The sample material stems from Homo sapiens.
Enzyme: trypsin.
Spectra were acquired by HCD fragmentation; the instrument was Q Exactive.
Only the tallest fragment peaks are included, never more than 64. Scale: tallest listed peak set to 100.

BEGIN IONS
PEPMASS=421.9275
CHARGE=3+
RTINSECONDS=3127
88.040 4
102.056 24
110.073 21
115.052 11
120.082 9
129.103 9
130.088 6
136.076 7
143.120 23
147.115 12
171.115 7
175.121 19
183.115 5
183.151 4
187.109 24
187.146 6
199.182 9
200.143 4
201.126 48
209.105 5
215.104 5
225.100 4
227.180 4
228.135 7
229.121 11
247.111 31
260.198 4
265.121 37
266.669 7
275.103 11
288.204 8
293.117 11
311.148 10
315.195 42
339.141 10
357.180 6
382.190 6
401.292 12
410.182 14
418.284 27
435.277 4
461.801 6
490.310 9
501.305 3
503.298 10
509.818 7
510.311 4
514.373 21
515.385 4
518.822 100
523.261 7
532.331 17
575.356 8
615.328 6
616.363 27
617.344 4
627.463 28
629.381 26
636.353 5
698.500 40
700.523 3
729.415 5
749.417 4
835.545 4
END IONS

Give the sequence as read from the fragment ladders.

The precursor ion (m/z 421.9275, charge 3+) has a neutral mass of 1262.761 Da.

Start at 19.018 (water plus a proton) and follow the y series from the C-terminus:
y1 175.121: +156.103 = R
y2 288.204: +113.083 = L/I
y3 401.292: +113.088 = L/I
y4 514.373: +113.081 = L/I
y5 627.463: +113.090 = L/I
y6 698.500: +71.037 = A
Going from the last y ion to the whole peptide (MH+): 565.27 = a stretch of undetermined residues

b series, reading in from the N-terminus, initial value a proton (1.007):
b 115.052: +114.045 = perhaps N, or G + G
b 228.135: +113.083 = L/I

Given the precursor mass, the b ion at 228.135 and the y ion at 698.500 break bonds that are 338.14 apart: a stretch of undetermined residues

Combined: {114.045}L{338.14}ALLLLR. These steps give only the mass of each gap. Read L as L or I.

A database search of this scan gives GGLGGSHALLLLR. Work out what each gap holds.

The gap of 114.045 is GG, calculated 114.043.
The gap of 338.14 is GGSH, calculated 338.134.
Its calculated mass is 1262.746 Da, and the precursor gives 1262.761.

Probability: 99%
Ions assigned:
- 110.073: immonium H
- 115.052: b2
- 175.121: y1
- 200.143: a3
- 228.135: b3
- 288.204: y2
- 401.292: y3
- 418.284: y7(2+)
- 435.277: HALL internal
- 461.801: y8(2+)
- 490.310: y9(2+)
- 509.818: y10-H2O(2+)
- 510.311: y10-NH3(2+)
- 514.373: y4
- 518.822: y10(2+)
- 575.356: y11(2+)
- 627.463: y5
- 698.500: y6